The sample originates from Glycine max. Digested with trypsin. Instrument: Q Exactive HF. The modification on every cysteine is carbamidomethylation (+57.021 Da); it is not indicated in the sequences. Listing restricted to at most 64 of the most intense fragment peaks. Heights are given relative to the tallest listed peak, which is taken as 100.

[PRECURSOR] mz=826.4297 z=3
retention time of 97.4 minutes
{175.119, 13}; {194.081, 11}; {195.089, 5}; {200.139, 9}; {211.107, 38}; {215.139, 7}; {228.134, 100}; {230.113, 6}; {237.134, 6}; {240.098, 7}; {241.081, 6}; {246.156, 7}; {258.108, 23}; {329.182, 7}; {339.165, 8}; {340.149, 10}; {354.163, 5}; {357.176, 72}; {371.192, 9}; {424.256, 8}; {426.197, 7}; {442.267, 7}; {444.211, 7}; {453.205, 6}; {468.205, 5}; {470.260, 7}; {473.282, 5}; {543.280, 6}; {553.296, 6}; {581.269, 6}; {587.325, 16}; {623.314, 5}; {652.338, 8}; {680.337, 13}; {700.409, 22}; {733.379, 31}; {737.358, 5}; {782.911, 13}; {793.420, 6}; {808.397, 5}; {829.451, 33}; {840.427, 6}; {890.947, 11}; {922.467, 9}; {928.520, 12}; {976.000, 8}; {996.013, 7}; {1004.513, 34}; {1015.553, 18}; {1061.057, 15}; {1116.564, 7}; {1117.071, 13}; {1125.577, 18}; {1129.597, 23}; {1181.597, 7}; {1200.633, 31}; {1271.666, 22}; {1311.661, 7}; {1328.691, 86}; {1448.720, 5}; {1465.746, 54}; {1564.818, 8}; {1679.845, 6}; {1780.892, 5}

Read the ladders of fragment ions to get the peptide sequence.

Charge 3+ and m/z 826.4297 put the neutral mass of the precursor at 2476.267 Da.

Stepping through the y ions from the C-terminus, beginning from water plus a proton (19.018):
y1 175.119: +156.101 = R
y2 246.156: +71.037 = A
y4 473.282: +227.126 = a gap that could be A + R, or L/I + N, or Q + V
y5 587.325: +114.043 = N
y6 700.409: +113.084 = L/I
y7 829.451: +129.042 = E
y8 928.520: +99.069 = V
y9 1015.553: +87.033 = S
y10 1129.597: +114.044 = N
y11 1200.633: +71.036 = A
y12 1271.666: +71.033 = A
y13 1328.691: +57.025 = G
y14 1465.746: +137.055 = H
y15 1564.818: +99.072 = V
y16 1679.845: +115.027 = D
y17 1780.892: +101.047 = T
Taking the last y ion from MH+ leaves 696.38 = an unassigned stretch

The b-ion series, read from the N-terminus, with a start of 1.007 (one proton):
b2 228.134: +227.127 = a gap that could be A + R, or L/I + N, or Q + V
b3 357.176: +129.042 = E
b4 470.260: +113.084 = L/I

Given the precursor mass, the b ion at 470.260 and the y ion at 1780.892 break bonds that are 227.13 apart: a gap that could be A + R, or L/I + N, or Q + V

Reading, N- to C-terminus: <227.127>EL<227.13>TDVHGAANSVELN<227.126>AR (unresolved stretches are given as masses). L stands for leucine or isoleucine, which have the same mass.

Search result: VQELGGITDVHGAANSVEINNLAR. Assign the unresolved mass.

227.127 Da is VQ, whose residues add up to 227.127.
227.13 Da is GGI, whose residues add up to 227.127.
227.126 Da is NL, whose residues add up to 227.127.
Peptide mass: 2476.267 Da (calculated).

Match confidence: almost certain
Peak assignments: 175.119 (y1+), 246.156 (y2+), 473.282 (y4+), 587.325 (y5+), 700.409 (y6+), 829.451 (y7+), 928.520 (y8+), 1015.553 (y9+), 1129.597 (y10+), 1200.633 (y11+), 1271.666 (y12+), 1328.691 (y13+), 1465.746 (y14+), 733.379 (y14++), 1564.818 (y15+), 782.911 (y15++), 1679.845 (y16+), 840.427 (y16++), 1780.892 (y17+), 890.947 (y17++), 976.000 (y19++), 1004.513 (y20++), 1061.057 (y21++), 1125.577 (y22++), 228.134 (b2+), 357.176 (b3+), 470.260 (b4+), 1116.564 (b22++), 1311.661 (y13-NH3+), 1448.720 (y14-NH3+), 1117.071 (y22-NH3++), 211.107 (b2-NH3+), 339.165 (b3-H2O+), 340.149 (b3-NH3+), 200.139 (a2+), 329.182 (a3+), 442.267 (a4+), 195.089 (int(HG)), 215.139 (int(IT)), 230.113 (int(QE-CO)), 237.134 (int(VH)), 240.098 (int(QE-H2O)), 258.108 (int(QE)), 371.192 (int(QEL)), 453.205 (int(TDVH))